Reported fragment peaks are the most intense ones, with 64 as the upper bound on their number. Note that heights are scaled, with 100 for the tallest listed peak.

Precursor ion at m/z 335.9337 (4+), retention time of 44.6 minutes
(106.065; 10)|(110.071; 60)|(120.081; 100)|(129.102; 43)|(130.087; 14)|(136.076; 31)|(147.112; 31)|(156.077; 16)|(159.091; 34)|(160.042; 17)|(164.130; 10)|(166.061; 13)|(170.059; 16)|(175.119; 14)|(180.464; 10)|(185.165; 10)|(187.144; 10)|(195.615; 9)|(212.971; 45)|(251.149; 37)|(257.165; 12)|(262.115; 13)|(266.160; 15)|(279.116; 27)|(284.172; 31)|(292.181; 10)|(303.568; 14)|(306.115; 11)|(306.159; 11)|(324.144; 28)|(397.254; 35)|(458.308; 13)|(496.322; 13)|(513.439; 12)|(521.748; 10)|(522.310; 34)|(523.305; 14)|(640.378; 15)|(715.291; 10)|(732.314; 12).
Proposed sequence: IWHYTGSVLHK 0.99
Precursor mass error: +1.5 ppm | Intensity explained: 38% | Cleavages seen: 6 of 10 | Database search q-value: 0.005 | Source protein: Eukaryotic translation initiation factor 2A (EIF2A, A0AAA9SB04) | Position in protein: 389-399 | Precursor neutral mass: 1339.706 Da
Peak assignments:
110.07	immonium H
129.10	y1-H2O+
130.09	y1-NH3+
136.08	immonium Y
147.11	y1+
159.09	immonium W
266.16	y2-H2O+
284.17	y2+
292.18	y5++
397.25	y3+
496.32	y4+
640.38	y6+

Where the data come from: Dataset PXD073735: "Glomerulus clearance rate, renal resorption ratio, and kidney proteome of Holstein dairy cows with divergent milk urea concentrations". The sample material stems from Bos taurus. The sample: strain: German Holstein; material: kidney cortex and medulla; medium: total mixed ration, 15% crude protein. For digestion, trypsin was used. Instrument: Q Exactive HF.